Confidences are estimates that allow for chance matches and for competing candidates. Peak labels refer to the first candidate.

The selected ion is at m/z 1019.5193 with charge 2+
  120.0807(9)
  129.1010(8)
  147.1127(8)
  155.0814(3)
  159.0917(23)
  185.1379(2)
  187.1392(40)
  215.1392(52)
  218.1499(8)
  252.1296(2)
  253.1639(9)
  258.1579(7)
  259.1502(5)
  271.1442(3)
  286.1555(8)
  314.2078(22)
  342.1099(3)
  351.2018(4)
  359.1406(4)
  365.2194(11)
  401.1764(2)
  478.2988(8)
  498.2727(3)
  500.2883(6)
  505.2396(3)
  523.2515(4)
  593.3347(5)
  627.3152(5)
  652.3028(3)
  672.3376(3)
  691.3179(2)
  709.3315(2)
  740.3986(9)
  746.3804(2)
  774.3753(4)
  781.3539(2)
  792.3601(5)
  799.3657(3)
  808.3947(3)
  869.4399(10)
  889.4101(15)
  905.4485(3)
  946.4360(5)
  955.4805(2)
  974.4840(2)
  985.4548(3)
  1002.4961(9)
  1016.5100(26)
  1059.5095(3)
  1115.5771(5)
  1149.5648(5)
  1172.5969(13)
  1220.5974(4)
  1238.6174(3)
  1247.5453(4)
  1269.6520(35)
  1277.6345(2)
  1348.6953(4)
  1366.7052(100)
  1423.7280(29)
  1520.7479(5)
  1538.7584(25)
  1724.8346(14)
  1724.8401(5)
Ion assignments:
ion	m/z
y1 +K	147.1127
y2 +A	218.1499
y3 +F	365.2194
y4 +I	478.2988
y5 +D	593.3347
y6 +F	740.3986
y7 +E	869.4399
y8 +F	1016.5100
y9 +V	1115.5771
y10 +G	1172.5969
y11 +P	1269.6520
y12 +P	1366.7052
y13 +G	1423.7280
y14 +N[Deamidated]	1538.7584
y15 +W	1724.8346
b2 +TI	215.1392
b3 +V	314.2078
b4 +W	500.2883
b6 +N[Deamidated]G	672.3376
y1-H2O	129.1010
y12-H2O	1348.6953
y14-H2O	1520.7479
b9-H2O	905.4485
int GP	155.0814
int VW-CO	258.1579
int VW	286.1555
int PPGV	351.2018
int PPGVF	498.2727
int PPGVFE	627.3152
immonium F	120.0807
immonium W	159.0917
Match: TIVWN[Deamidated]GPPGVFEFDIFAK
Probability correct: 0.99
Could also be: nothing close
Chemical formula: C100H140N20O26 | Calculated monoisotopic mass: 2037.0248 Da | Precursor error: -0.4 ppm | Bond coverage: 16 of 17

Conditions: Peptides were produced with trypsin as the protease.